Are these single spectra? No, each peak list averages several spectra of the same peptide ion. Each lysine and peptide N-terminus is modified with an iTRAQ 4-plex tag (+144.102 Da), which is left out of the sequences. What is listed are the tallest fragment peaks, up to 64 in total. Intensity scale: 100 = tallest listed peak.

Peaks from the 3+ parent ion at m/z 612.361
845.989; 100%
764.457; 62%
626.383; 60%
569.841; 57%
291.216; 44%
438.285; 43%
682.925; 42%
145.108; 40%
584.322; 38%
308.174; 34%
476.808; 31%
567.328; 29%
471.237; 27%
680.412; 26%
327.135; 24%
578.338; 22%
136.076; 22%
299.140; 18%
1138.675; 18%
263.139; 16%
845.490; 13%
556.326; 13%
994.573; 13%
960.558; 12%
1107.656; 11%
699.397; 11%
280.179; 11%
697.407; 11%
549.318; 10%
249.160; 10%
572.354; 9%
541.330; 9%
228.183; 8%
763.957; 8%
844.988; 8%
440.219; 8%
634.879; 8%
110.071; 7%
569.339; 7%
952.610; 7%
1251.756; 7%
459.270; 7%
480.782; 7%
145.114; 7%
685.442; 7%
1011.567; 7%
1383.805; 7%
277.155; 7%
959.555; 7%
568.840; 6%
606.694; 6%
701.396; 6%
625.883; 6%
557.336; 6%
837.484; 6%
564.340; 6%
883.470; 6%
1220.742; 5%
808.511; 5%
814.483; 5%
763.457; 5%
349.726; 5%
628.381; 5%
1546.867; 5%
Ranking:
1) YYLLGEKIEFK, 99%
Formula: C81[13C]9H139N16[15N]3O21
Explained intensity: 66%
Backbone bonds with an ion: 10 of 10
Peak annotations: 136.076 = Imm-Y, 145.108 = cleaved tag, 249.160 = int. YL-CO, 277.155 = int. YL, 280.179 = a1, 291.216 = y1, 308.174 = b1, 438.285 = y2, 459.270 = int. GEK, 471.237 = b2, 476.808 = y5++, 541.330 = y6++, 549.318 = y3-H2O, 556.326 = a3, 557.336 = a3 isotope, 567.328 = y3, 569.841 = y7++, 572.354 = int. LGEK, 578.338 = b7++, 584.322 = b3, 626.383 = y8++, 634.879 = b8++, 680.412 = y4, 682.925 = y9++, 697.407 = b4, 699.397 = b9++, 764.457 = y10++, 883.470 = b6, 952.610 = y5, 1138.675 = y7, 1251.756 = y8

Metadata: Sample organism: Plasmodium falciparum. Peptides were fragmented with HCD.